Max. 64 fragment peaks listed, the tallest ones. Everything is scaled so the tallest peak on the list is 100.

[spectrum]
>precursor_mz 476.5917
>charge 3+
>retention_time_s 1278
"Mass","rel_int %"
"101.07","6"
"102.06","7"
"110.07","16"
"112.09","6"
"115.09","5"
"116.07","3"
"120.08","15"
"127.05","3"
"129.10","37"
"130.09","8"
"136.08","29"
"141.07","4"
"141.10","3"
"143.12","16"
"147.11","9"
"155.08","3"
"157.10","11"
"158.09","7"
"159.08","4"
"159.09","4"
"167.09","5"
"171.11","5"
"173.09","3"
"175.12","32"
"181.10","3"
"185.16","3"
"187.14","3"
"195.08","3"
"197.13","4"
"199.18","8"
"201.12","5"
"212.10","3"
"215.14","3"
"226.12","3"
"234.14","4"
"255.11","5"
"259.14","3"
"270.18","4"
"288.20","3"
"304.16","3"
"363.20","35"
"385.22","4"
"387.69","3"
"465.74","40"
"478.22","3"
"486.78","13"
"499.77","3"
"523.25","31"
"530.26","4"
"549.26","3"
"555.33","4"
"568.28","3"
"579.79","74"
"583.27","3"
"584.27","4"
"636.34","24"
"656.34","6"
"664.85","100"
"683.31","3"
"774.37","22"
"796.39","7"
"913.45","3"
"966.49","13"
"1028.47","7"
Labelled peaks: 175.12 y1 | 363.20 y3 | 478.22 y4 | 549.26 y5 | 774.37 y7 | 387.69 y7++ | 465.74 y8++ | 523.25 y9++ | 579.79 y10++ | 636.34 y11++ | 664.85 y12++ | 157.10 b2 | 270.18 b3 | 158.09 y1-NH3 | 259.14 y2-NH3 | 913.45 y8-NH3 | 1028.47 y9-NH3 | 656.34 y12-NH3++ | 129.10 a2 | 143.12 internal GI-CO | 171.11 internal GI | 226.12 internal PQ | 385.22 internal IDR | 101.07 imm. Q | 112.09 imm. R-NH3
Interpretation: VGIIDRPQADSTR (confidence 99%)
Modifications: none
Elemental formula: C59H102N20O21
Calculated mass: 1426.7528 Da
Share of listed intensity explained: 68%
Cleavages seen: 10 of 12
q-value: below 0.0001
Protein match: indole-3-glycerol-phosphate synthase (PHATRDRAFT_48186, B7G698)
Taxon: Phaeodactylum tricornutum
Precursor neutral mass: 1426.753 Da

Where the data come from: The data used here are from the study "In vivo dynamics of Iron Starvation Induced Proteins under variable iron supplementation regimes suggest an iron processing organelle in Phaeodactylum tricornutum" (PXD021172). The biological source of the sample is Phaeodactylum tricornutum. The sample was digested using trypsin. Instrument = Q Exactive Plus.